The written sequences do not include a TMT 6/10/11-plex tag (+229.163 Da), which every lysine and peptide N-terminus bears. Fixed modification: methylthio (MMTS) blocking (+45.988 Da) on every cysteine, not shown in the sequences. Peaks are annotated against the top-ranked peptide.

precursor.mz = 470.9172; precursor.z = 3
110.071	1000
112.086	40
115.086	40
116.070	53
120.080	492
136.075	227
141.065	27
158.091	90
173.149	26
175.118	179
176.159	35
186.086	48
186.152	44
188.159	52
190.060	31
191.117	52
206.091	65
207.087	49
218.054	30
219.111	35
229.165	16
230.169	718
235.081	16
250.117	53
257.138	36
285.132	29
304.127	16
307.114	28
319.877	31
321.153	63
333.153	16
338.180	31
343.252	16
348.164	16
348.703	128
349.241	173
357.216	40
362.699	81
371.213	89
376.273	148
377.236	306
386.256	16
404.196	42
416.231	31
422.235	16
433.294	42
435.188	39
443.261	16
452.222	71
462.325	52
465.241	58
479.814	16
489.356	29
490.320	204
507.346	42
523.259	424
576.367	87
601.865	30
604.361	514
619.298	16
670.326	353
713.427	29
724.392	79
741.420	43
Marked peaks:
175.12	y1
338.18	y2
452.22	y3
523.26	y4
670.33	y5
404.20	y6++
377.24	b1
490.32	b2
604.36	b3
741.42	b4
371.21	b4++
158.09	y1-NH3
321.15	y2-NH3
724.39	b4-NH3
362.70	b4-NH3++
349.24	a1
462.33	a2
576.37	a3
713.43	a4
465.24	parent-NH3+++
186.09	internal AN
191.12	internal FA-CO
219.11	internal FA
257.14	internal HF-CO
285.13	internal HF
333.15	internal FAN
110.07	immonium H
112.09	immonium R-NH3
120.08	immonium F
136.08	immonium Y
230.17	cleaved tag
First choice: FLNHFANYR
Posterior probability: 0.99
Matched intensity: 82%; Cleavages seen: 8 of 8; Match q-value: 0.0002; Residues whose order the peaks leave open: none

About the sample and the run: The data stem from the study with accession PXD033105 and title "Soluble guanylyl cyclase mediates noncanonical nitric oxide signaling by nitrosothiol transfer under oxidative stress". The study covers Mus musculus and Rattus norvegicus. Digestion enzyme: trypsin. Run on Q Exactive HF.